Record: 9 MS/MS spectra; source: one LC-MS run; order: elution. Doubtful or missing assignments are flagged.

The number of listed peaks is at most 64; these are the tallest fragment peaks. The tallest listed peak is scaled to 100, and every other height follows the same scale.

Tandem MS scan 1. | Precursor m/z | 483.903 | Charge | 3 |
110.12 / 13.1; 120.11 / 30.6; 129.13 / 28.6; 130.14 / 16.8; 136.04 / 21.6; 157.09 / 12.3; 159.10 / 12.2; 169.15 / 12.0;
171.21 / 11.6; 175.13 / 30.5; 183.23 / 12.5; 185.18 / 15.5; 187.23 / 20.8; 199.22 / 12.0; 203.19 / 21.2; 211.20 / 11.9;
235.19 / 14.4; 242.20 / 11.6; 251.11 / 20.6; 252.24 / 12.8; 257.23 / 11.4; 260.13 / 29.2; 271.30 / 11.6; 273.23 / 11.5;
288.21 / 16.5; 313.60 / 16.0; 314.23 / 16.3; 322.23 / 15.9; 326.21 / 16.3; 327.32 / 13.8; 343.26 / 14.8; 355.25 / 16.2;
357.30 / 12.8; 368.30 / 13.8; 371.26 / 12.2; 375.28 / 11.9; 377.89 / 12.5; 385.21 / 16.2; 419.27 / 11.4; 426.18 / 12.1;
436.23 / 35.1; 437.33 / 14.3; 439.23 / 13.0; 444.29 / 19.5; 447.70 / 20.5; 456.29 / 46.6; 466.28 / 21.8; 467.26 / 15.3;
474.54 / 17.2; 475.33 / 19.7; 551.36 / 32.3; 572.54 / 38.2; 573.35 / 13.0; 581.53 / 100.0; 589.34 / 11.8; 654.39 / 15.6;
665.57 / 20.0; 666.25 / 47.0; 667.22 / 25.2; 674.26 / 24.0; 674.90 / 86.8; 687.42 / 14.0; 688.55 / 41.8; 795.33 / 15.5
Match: TWRPLEDDNFR selected as M+1
How sure: 99%
Could also be: n/a
Cleavages seen: 10 of 10
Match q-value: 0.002
Ions assigned: 120.11: immonium F, 157.09: y1-18, 159.10: immonium W, 175.13: y1, 260.13: a2, 271.30: b4^2, 288.21: b2, 322.23: y2, 426.18: b3-18, 436.23: y3, 437.33: y3+i, 444.29: b3, 551.36: y4, 581.53: y9^2, 654.39: b5, 666.25: y5, 667.22: y5+i, 674.26: y10^2, 795.33: y6

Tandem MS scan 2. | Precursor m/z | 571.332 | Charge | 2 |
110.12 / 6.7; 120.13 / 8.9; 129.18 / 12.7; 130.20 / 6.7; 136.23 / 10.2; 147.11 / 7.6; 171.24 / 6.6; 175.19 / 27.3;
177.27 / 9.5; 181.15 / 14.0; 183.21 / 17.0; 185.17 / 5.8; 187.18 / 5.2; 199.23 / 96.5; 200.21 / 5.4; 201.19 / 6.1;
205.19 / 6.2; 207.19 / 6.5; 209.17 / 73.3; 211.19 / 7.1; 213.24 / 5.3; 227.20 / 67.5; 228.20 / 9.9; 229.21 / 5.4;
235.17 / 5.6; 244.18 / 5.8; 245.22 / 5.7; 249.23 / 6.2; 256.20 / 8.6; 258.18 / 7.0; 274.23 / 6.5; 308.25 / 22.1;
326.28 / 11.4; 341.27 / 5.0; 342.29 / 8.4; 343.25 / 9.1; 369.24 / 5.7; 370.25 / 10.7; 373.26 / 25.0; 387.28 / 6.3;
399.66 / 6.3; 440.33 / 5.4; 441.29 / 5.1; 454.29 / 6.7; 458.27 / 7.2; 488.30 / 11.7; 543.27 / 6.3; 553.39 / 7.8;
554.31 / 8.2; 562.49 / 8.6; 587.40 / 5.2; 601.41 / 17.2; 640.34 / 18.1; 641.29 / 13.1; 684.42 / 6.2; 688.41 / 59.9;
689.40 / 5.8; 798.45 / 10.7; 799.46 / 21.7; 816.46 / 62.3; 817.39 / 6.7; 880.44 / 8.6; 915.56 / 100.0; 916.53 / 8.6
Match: LIN[Deamidated]QAVDIVR
How sure: 70%
Could also be: LINQ[Deamidated]AVDIVR (prob. 25%)
Too few site-determining ions to place the modification firmly.
Ions assigned, taking the likeliest candidate: 175.19: y1, 199.23: a2, 209.17: b2-18, 227.20: b2, 256.20: y2-18, 274.23: y2, 342.29: b3, 369.24: y3-18, 370.25: y3-17, 387.28: y3, 458.27: y8^2, 562.49: parent-18^2, 601.41: y5, 640.34: b6, 915.56: y8, 916.53: y8+i

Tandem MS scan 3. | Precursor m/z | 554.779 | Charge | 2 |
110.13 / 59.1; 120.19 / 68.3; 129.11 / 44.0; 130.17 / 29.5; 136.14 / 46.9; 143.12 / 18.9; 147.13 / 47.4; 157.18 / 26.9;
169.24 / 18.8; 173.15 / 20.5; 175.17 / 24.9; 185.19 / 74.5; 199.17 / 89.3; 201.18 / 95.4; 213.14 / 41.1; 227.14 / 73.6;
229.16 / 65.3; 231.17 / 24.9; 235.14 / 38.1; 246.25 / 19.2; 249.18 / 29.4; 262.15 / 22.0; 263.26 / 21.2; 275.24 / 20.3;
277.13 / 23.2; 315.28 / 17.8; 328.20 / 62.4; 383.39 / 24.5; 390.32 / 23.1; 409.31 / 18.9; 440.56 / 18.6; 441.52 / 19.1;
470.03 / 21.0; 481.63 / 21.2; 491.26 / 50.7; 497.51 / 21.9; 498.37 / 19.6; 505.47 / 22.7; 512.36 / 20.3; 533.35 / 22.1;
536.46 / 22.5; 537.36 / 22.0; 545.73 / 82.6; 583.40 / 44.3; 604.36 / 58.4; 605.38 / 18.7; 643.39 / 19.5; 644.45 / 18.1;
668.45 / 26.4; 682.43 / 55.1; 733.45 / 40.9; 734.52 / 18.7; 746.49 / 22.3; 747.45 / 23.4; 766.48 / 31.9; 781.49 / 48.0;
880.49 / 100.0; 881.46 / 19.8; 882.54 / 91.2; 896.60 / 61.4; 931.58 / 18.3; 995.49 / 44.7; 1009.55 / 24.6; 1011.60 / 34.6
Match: [Delta:H(2)C(2)]-SDFKTLEDK
How sure: 75%
Could also be: anything else (prob. 25%)
Ions assigned: 120.19: immonium F, 129.11: y1-18, 147.13: y1, 201.18: a2, 229.16: b2, 262.15: y2, 545.73: parent-18^2, 733.45: y6, 734.52: y6+i, 880.49: y7, 881.46: y7+i, 995.49: y8

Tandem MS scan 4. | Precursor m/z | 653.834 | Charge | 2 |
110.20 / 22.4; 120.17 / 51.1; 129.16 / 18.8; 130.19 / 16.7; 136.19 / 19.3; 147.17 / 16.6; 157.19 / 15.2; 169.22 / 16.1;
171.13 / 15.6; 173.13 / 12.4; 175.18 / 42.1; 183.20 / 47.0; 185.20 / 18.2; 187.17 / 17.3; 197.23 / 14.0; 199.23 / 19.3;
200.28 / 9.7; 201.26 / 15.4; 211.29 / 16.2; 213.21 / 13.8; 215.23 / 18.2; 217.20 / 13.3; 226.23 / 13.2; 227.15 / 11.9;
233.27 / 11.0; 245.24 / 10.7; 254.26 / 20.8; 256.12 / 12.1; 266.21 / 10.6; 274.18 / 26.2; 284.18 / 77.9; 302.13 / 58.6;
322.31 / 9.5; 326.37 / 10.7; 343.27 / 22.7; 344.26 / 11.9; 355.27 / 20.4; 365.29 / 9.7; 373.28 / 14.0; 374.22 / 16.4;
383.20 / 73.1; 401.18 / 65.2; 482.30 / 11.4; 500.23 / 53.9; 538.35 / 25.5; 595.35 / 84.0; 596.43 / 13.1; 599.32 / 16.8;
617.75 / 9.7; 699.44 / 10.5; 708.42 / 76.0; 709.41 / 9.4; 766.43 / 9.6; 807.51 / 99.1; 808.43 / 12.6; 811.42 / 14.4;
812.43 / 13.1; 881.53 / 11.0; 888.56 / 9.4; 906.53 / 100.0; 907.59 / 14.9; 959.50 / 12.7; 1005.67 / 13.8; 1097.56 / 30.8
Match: [Acetyl]-DGSVVVLGFTDR
How sure: 80%
Could also be: anything else (prob. 20%)
Ions assigned: 120.17: immonium F, 157.19: y1-18, 175.18: y1, 187.17: a2, 215.23: b2, 274.18: a3, 284.18: b3-18, 302.13: b3, 373.28: y3-18 or a4, 374.22: y3-17, 383.20: b4-18, 401.18: b4, 482.30: b5-18, 500.23: b5, 538.35: y4, 595.35: y5, 596.43: y5+i, 599.32: b6, 708.42: y6, 709.41: y6+i, 807.51: y7, 808.43: y7+i, 888.56: y8-18 or a9, 906.53: y8, 907.59: y8+i, 1005.67: y9

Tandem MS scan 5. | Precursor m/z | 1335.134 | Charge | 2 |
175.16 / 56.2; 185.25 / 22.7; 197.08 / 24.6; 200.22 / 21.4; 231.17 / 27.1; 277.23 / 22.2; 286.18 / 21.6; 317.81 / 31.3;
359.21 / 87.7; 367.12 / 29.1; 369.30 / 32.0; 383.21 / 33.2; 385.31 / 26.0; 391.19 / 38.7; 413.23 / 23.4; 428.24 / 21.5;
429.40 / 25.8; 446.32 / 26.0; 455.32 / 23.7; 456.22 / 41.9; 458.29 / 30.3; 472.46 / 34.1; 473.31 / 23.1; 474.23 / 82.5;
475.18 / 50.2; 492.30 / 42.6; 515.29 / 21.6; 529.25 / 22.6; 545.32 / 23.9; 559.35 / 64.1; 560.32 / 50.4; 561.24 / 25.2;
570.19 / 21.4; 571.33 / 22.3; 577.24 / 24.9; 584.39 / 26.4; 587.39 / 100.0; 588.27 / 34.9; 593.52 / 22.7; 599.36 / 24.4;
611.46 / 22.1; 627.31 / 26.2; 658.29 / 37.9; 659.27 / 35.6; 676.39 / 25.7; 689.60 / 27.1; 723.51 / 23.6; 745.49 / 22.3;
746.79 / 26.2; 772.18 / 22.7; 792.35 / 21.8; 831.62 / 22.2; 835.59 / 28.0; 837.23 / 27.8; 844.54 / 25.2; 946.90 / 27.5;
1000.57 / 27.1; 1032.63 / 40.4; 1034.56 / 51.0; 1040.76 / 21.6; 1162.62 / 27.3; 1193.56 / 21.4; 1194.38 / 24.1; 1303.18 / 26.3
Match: EFNTIAVDDGIAM[Oxidation]GHGGMLYSLPSR selected as M+2
How sure: 65%
Could also be: EFNTIAVDDGIAMGHGGM[Oxidation]LYSLPSR selected as M+2 (prob. 30%)
Too few site-determining ions to place the modification firmly.
Ions assigned, taking the likeliest candidate: 175.16: y1, 277.23: b2, 359.21: y3, 391.19: b3, 455.32: y4-17, 472.46: y4, 474.23: b4-18, 492.30: b4, 559.35: y5, 577.24: a5, 587.39: b5-18, 588.27: b5-18+i, 658.29: b6-18, 676.39: b6, 835.59: y7, 946.90: y18^2, 1034.56: a10

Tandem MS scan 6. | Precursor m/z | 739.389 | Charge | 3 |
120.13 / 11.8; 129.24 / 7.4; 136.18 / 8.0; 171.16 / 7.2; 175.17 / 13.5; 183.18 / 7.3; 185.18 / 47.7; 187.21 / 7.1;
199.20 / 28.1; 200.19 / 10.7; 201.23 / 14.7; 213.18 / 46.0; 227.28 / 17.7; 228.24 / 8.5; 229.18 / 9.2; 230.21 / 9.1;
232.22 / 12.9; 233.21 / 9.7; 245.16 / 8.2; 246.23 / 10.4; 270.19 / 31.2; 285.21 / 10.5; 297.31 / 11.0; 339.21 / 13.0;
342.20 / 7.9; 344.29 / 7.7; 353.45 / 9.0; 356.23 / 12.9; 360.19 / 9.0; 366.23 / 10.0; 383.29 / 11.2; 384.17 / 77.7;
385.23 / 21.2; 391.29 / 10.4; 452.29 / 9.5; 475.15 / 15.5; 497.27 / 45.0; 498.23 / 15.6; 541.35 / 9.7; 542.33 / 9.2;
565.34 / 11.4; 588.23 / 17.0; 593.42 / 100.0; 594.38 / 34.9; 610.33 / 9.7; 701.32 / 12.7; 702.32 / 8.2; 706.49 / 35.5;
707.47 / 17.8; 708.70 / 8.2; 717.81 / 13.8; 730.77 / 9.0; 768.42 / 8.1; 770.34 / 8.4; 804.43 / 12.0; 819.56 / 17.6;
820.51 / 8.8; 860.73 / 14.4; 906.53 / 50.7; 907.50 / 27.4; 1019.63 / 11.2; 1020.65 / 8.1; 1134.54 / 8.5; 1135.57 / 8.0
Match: [Delta:H(2)C(2)]-DAGNIIIDDEDISLLPLHAR
How sure: 90%
Could also be: n/a
Cleavages seen: 13 of 19
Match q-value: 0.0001
Ions assigned: 175.17: y1, 183.18: y3-18^2, 185.18: a2, 213.18: b2, 229.18: y2-17, 246.23: y2, 270.19: b3, 297.31: y5^2, 356.23: a4, 366.23: b4-18 or y3-17, 383.29: y3, 384.17: b4, 385.23: b4+i, 497.27: b5, 498.23: b5+i, 593.42: y5, 594.38: y5+i, 610.33: b6, 706.49: y6, 707.47: y6+i, 819.56: y7, 860.73: y15^2, 906.53: y8, 907.50: y8+i, 1019.63: y9, 1020.65: y9+i

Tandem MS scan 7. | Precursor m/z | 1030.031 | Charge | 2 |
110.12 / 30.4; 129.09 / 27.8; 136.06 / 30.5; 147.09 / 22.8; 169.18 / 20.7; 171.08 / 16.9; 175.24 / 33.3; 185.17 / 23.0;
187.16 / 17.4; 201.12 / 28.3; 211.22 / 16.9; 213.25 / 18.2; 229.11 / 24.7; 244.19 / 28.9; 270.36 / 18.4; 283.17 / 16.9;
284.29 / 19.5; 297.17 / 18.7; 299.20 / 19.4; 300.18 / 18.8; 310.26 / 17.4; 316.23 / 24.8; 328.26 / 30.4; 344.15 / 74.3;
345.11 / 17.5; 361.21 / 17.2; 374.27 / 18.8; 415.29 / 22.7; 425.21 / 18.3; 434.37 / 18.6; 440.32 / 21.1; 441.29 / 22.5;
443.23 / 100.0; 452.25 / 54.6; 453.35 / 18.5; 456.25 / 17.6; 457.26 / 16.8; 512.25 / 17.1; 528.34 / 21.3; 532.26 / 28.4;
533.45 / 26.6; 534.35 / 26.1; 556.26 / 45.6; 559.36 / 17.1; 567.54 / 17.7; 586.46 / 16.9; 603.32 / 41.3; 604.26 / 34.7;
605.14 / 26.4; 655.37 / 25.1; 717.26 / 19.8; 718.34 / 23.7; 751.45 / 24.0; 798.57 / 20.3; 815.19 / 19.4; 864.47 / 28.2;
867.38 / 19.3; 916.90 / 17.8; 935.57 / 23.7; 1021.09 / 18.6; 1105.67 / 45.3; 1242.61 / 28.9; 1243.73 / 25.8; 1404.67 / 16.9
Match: DIDVLVNNAGLALGME[Dehydrated]PAHK
How sure: 85%
Could also be: anything else (prob. 15%)
Cleavages seen: 11 of 19
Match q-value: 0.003
Ions assigned: 110.12: immonium H, 129.09: y1-18, 147.09: y1, 201.12: a2, 229.11: b2, 284.29: y2, 316.23: a3, 344.15: b3, 415.29: a4, 425.21: b4-18, 443.23: b4, 452.25: y4, 453.35: y4+i, 528.34: a5, 556.26: b5, 655.37: b6, 751.45: y7 or b7-18, 864.47: y8, 935.57: y9, 1021.09: parent-18^2, 1105.67: y11, 1404.67: y14

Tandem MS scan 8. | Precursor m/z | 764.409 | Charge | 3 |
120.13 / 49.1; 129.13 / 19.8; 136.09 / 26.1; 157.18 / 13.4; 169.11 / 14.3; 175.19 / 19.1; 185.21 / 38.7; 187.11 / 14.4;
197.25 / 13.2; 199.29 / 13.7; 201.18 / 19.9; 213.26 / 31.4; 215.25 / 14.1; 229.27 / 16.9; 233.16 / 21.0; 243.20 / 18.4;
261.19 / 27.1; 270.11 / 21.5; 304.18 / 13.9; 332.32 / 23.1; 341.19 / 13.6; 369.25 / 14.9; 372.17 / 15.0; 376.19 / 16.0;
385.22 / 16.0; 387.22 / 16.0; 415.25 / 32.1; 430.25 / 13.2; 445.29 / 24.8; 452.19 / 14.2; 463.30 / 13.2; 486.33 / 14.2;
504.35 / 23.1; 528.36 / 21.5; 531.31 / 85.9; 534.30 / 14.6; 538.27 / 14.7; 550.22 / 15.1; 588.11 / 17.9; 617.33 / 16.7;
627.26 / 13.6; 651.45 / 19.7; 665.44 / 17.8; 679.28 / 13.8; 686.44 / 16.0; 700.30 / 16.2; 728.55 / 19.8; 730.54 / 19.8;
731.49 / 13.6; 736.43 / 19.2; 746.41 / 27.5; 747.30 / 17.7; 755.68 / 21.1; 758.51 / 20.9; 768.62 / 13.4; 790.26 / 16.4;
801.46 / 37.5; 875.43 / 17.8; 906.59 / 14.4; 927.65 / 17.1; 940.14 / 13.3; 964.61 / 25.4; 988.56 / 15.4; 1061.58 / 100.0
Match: VLW[Trp->Kynurenin]TLEELELPYDQILAGGK
How sure: 90%
Could also be: n/a
Cleavages seen: 14 of 19
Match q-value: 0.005
Ions assigned: 129.13: y1-18, 136.09: immonium Y, 185.21: a2, 187.11: y2-17, 213.26: b2, 243.20: y3-18, 261.19: y3, 332.32: y4, 385.22: b3-18, 445.29: y5, 486.33: b4-18, 504.35: b4, 531.31: y10^2, 588.11: y11^2, 617.33: b5, 686.44: y7, 746.41: b6, 758.51: parent-18^3, 801.46: y8, 875.43: b7, 964.61: y9, 988.56: b8, 1061.58: y10

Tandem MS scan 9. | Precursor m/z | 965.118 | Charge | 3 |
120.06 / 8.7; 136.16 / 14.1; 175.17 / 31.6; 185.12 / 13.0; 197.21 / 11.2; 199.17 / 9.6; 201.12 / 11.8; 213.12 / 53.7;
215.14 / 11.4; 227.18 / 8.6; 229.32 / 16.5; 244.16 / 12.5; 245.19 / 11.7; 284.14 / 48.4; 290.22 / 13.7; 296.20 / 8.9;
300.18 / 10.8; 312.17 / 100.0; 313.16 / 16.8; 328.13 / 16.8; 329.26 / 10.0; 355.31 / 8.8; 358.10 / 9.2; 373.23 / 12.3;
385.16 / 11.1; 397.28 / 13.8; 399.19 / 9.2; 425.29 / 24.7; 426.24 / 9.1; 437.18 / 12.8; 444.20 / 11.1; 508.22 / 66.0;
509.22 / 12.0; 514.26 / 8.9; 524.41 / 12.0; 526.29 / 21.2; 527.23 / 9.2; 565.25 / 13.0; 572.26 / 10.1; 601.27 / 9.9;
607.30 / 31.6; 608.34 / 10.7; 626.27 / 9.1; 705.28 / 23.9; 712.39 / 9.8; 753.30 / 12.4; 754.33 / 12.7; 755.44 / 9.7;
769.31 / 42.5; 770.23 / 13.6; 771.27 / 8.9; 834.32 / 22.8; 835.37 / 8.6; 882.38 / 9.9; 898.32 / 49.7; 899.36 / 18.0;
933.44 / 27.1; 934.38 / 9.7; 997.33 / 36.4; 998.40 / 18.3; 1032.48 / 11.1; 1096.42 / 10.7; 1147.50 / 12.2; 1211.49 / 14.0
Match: [Delta:H(2)C(2)]-EGVITVEEGSGLENELDVVEGM[Oxidation]QFDR
How sure: 90%
Could also be: n/a
Cleavages seen: 15 of 25
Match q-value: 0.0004
Ions assigned: 120.06: immonium F, 175.17: y1, 185.12: a2, 213.12: b2, 284.14: a3, 290.22: y2, 312.17: b3, 385.16: y6^2, 397.28: a4, 425.29: b4, 426.24: b4+i, 437.18: y3, 508.22: b5-18, 509.22: b5-18+i, 526.29: b5, 527.23: b5+i, 565.25: y4, 607.30: b6-18, 608.34: b6-18+i, 712.39: y5, 754.33: b7, 769.31: y6, 770.23: y6+i, 898.32: y7, 899.36: y7+i, 997.33: y8, 998.40: y8+i, 1096.42: y9, 1211.49: y10

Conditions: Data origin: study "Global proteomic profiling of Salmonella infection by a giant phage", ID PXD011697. Sample conditions: organism: Salmonella enterica serovar Typhimurium; material: cells; medium: M9CA medium with glucose. Proteins were proteolysed with trypsin. MS instrument: Orbitrap Fusion Lumos. Low-resolution MS/MS; allow 0.5 m/z on fragment masses.